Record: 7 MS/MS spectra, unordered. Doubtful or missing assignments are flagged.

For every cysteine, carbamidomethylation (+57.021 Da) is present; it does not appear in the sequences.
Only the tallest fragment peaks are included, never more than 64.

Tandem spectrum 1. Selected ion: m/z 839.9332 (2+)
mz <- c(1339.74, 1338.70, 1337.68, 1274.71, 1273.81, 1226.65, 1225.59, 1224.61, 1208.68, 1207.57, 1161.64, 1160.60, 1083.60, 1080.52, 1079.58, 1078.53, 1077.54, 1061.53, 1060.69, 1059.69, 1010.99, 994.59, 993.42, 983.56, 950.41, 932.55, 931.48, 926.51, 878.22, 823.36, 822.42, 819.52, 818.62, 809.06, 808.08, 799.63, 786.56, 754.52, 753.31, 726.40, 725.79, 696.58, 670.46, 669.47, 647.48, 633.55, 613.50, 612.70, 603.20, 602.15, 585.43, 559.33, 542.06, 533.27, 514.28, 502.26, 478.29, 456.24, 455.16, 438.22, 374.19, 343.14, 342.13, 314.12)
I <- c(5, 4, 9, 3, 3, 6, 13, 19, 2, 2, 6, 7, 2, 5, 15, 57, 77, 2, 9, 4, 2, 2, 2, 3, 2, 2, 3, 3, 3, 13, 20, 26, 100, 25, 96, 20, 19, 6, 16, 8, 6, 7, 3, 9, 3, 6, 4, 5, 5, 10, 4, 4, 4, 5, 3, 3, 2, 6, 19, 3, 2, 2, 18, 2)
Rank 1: [Carbamyl]-GQILM[Oxidation]PNIGYGSNKK 85%
Elemental formula: C72H119N21O23S; Explained intensity: 37%; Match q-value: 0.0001; Order not fixed by the main ion series: G1-I3, P6-I8, G11-K15
Fragment matches: 314.12 a3+, 342.13 b3+, 438.22 b4-NH3+, 455.16 b4+, 456.24 b4+ 13C, 533.27 y5+, 602.15 b5+, 603.20 b5+ 13C, 669.47 y12++, 753.31 y7+, 926.51 b8+, 983.56 b9+, 1077.54 y10+, 1078.53 y10+ 13C, 1207.57 y11-NH3+, 1224.61 y11+, 1225.59 y11+ 13C, 1337.68 y12+, 1338.70 y12+ 13C

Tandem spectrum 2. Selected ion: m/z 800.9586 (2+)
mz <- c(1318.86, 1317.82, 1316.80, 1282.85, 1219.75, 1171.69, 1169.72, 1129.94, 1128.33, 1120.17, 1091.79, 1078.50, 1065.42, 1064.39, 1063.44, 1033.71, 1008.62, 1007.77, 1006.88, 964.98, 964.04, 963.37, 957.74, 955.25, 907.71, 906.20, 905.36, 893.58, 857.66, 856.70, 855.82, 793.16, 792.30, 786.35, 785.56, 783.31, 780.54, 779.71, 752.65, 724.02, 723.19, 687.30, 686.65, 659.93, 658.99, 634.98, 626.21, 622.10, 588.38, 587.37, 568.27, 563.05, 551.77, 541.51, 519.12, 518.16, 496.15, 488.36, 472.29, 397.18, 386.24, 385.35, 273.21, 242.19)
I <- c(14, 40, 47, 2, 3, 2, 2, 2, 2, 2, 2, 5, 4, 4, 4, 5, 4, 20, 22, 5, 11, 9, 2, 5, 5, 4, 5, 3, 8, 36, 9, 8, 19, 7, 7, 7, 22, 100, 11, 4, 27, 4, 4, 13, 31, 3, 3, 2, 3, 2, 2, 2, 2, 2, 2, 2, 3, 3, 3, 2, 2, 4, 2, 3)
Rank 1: none found

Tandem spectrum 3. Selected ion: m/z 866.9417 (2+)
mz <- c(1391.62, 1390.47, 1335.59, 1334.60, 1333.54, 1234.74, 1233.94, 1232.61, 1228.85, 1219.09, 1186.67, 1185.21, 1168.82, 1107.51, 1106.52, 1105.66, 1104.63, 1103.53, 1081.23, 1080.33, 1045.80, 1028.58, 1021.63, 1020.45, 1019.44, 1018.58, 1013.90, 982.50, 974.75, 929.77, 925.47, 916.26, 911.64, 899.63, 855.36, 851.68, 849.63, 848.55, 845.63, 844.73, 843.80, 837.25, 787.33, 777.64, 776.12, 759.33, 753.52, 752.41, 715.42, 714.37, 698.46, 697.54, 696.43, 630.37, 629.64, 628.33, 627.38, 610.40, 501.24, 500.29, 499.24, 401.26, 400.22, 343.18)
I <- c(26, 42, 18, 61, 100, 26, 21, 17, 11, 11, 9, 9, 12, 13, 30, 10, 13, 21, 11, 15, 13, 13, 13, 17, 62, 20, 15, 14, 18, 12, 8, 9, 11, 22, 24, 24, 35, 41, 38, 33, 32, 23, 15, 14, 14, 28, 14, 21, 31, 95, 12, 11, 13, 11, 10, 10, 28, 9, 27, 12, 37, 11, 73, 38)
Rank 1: [Carbamyl]-SEQLEELFSQVGPVK 90%
Elemental formula: C76H121N19O27; Explained intensity: 50%; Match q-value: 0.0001; Protein match: RNA-binding protein 28 (RBM28, Q9NW13); Position in protein: 17-31; Protein's organism: Homo sapiens; Order not fixed by the main ion series: S1-L4, L7-F8, P13-K15
Fragment matches: 343.18 y3+, 400.22 y4+, 401.26 y4+ 13C, 499.24 y5+, 500.29 y5+ 13C, 501.24 b4+, 627.38 y6+, 628.33 y6+ 13C, 630.37 b5+, 714.37 y7+, 715.42 y7+ 13C, 759.33 b6+, 855.36 b7-NH3+, 1019.44 b8+, 1020.45 b8+ 13C, 1103.53 y10+, 1104.63 y10+ 13C, 1106.52 b9+, 1107.51 b9+ 13C, 1232.61 y11+, 1333.54 b11+, 1334.60 b11+ 13C

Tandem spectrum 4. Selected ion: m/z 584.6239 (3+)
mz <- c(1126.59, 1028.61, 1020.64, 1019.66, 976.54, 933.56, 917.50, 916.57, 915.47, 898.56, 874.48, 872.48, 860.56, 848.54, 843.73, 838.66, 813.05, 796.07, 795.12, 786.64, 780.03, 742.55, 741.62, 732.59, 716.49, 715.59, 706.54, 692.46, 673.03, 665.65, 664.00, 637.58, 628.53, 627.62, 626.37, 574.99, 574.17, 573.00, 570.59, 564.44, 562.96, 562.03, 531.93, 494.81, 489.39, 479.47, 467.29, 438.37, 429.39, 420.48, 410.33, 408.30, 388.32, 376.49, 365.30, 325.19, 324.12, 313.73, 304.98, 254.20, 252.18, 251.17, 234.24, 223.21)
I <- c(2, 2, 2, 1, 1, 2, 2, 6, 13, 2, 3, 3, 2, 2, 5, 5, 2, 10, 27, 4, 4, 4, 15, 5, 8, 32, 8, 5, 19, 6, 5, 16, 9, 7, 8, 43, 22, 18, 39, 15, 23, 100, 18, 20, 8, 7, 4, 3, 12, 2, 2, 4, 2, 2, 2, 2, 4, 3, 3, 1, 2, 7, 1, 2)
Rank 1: [Carbamyl]-VQHASPAGTYAHTVNR 80%
Fragment matches: 313.73 y5++, 408.30 b3+, 479.47 b4+, 489.39 y4+, 494.81 y14+++, 626.37 y5+, 628.53 y12-H2O++, 637.58 y12++, 664.00 y13-H2O++, 673.03 y13++, 706.54 a7+, 741.62 y14++, 860.56 y7+, 874.48 b9-H2O+, 1126.59 b11+

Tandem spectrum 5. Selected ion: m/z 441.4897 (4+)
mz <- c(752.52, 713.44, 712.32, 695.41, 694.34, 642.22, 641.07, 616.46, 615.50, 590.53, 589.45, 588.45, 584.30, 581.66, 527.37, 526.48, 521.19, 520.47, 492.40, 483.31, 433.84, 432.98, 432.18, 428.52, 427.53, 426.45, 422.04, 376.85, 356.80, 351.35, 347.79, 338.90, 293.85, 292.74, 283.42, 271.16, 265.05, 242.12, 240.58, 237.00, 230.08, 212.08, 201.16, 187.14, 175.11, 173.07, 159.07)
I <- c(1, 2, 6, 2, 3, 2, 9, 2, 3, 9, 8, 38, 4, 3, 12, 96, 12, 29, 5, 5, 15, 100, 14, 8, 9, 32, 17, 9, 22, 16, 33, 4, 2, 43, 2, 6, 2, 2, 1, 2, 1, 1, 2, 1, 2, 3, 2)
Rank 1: RNPDTQWITK[Carbamyl]PVHK 85%
Elemental formula: C78H123N25O22; Explained intensity: 55%; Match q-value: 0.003; Protein match: Large ribosomal subunit protein eL15 (RPL15, P61313); Position in protein: 144-157; Protein's organism: Homo sapiens; Order not fixed by the main ion series: R1-N2, P3-D4, T9-K14
Fragment matches: 159.07 Imm-W, 242.12 b4++, 271.16 b2+, 292.74 b5++, 351.35 y8+++ or b3-NH3+, 356.80 b6++, 376.85 y6++, 432.98 y7++, 483.31 b4+, 526.48 y8++, 584.30 b5+, 590.53 y9++, 641.07 y10++, 694.34 b6-H2O+, 695.41 b6-H2O+ 13C, 712.32 b6+, 713.44 b6+ 13C

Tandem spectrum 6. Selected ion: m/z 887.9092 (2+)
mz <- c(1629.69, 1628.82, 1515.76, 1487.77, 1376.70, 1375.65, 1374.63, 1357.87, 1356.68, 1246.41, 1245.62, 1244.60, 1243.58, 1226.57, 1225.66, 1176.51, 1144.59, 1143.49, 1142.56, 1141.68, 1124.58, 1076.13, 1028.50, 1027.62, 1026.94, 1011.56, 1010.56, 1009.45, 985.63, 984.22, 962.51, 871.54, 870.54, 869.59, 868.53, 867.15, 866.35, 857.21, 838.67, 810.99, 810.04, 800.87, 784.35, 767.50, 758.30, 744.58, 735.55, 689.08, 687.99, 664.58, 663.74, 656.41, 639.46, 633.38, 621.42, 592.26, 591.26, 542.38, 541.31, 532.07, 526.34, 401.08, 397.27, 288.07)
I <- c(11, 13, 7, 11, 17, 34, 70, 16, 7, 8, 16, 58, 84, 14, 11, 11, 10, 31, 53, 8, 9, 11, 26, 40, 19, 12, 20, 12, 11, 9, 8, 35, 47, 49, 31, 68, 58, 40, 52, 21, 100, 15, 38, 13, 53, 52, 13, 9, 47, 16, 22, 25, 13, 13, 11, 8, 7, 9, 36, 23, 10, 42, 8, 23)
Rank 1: [Carbamyl]-IMIMTDQDQDGSHIK 85%
Elemental formula: C72H119N21O27S2; Explained intensity: 61%; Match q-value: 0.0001; Order not fixed by the main ion series: Q7-D8, G11-S12
Fragment matches: 288.07 b2+, 397.27 y3+, 401.08 b3+, 532.07 b4+, 541.31 y5+, 542.38 y5+ 13C, 633.38 b5+, 639.46 y6-NH3+, 656.41 y6+, 687.99 y12++, 735.55 y13-H2O++, 744.58 y13++, 758.30 b13++, 784.35 y7+, 810.04 y14++, 1009.45 y9-H2O+, 1010.56 y9-NH3+, 1011.56 y9-NH3+ 13C, 1027.62 y9+, 1028.50 y9+ 13C, 1124.58 y10-H2O+, 1142.56 y10+, 1143.49 y10+ 13C, 1225.66 y11-H2O+, 1226.57 y11-NH3+, 1243.58 y11+, 1244.60 y11+ 13C, 1356.68 y12-H2O+, 1374.63 y12+, 1375.65 y12+ 13C, 1487.77 y13+, 1515.76 b13+, 1628.82 b14+, 1629.69 b14+ 13C

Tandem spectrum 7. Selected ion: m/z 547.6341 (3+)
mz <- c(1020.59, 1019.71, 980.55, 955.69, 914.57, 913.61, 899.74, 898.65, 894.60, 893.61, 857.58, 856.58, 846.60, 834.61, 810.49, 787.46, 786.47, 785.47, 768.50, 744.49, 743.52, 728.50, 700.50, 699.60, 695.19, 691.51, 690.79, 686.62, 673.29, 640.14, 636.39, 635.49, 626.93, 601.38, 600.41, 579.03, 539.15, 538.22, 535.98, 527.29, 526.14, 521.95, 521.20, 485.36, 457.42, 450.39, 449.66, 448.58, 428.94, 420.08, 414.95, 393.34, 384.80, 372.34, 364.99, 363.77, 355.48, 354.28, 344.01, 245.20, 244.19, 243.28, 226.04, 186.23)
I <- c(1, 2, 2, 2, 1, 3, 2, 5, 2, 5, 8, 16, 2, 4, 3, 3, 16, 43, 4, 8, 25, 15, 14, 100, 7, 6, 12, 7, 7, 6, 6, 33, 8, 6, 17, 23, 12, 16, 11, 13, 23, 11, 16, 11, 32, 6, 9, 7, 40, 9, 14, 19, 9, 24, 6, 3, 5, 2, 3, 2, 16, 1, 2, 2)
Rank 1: RPK[Carbamyl]NFGIGQDIQPK 55%; [Carbamyl]-RPKNFGIGQDIQPK 30%
The site of the modification is ambiguous.
Fragment matches (top candidate): 244.19 y2+, 354.28 y3-H2O+, 364.99 y6++, 372.34 y3+, 393.34 y7++, 428.94 b7++, 449.66 y8++, 457.42 b8++, 485.36 y4+, 579.03 b10++, 600.41 y5+, 601.38 y5+ 13C, 635.49 b11++, 699.60 b12++, 728.50 y6+, 768.50 y7-NH3+, 785.47 y7+, 786.47 y7+ 13C, 856.58 b7+, 857.58 b7+ 13C, 898.65 y8+, 899.74 y8+ 13C, 913.61 b8+, 914.57 b8+ 13C, 955.69 y9+

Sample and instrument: The study's record names Homo sapiens and Mus musculus. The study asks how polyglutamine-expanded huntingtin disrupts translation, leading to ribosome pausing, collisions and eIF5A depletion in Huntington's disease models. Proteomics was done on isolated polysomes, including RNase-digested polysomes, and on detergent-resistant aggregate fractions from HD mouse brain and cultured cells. Polysome or detergent-resistant aggregate proteins precipitated with methanol-chloroform, reduced, alkylated and trypsin digested in urea. Peptides were separated by nanoLC on a C18 EASY-Spray column and analysed by data-dependent MS/MS on a Q Exactive Plus or Orbitrap Elite. Protein digestion was performed with trypsin. Fragment m/z values are accurate only to about 0.5.